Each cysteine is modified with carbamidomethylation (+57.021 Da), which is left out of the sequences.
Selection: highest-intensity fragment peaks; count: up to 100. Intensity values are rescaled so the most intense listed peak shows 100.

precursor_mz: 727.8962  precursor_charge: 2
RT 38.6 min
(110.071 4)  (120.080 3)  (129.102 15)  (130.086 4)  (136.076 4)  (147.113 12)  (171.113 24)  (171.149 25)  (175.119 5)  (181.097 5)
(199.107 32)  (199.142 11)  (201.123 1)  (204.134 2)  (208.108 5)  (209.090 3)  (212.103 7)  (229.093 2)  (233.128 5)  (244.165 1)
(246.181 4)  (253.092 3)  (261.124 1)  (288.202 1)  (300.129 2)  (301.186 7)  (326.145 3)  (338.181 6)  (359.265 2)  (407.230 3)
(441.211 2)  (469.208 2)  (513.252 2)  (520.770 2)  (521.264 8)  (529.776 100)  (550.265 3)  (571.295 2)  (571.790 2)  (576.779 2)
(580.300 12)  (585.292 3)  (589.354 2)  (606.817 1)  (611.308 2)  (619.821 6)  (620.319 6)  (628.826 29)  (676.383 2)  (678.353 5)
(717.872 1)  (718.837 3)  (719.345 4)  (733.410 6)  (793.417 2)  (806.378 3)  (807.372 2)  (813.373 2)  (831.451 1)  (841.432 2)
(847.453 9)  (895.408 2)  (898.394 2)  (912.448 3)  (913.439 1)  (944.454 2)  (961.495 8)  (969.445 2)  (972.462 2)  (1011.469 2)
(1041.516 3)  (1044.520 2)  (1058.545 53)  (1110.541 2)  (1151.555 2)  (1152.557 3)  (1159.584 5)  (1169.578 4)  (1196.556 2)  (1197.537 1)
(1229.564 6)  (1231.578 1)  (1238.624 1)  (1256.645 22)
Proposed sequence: VVPTPNNGSTELVK
How sure: firm
Modifications: none
Mass error: +0.1 ppm
Cleavages seen: 12 of 13
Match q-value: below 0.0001
From protein: Cation-transporting ATPase 13A1 (A0A7M6UEZ7)
Explained peaks: y10++ 529.776 | y10 1058.545 | internal PT 199.107 | y12++ 628.826 | a2 171.149 | internal PT-CO 171.113 | y12 1256.645 | y1-H2O 129.102 | y1 147.113 | y11++ 580.300 | b2 199.142 | y8 847.453 | y9 961.495 | y10-NH3++ 521.264 | internal PN 212.103 | y7 733.410 | y12-NH3++ 620.319 | y12-H2O++ 619.821 | internal PT-H2O 181.097 | y11 1159.584 | y13++ 678.353 | y1-NH3 130.086 | y2 246.181 | internal PNN 326.145 | y10-NH3 1041.516 | y10-H2O++ 520.770 | y6 676.383 | y11-NH3++ 571.790 | y9-NH3 944.454 | y5 589.354 | y3 359.265 | internal NN 229.093 | y11-H2O++ 571.295 | y12-H2O 1238.624

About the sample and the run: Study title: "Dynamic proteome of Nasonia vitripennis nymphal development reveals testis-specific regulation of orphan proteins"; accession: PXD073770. The sample analysed here came from Nasonia vitripennis. Peptides were produced with trypsin as the protease. Mass spectrometer: Q Exactive HF.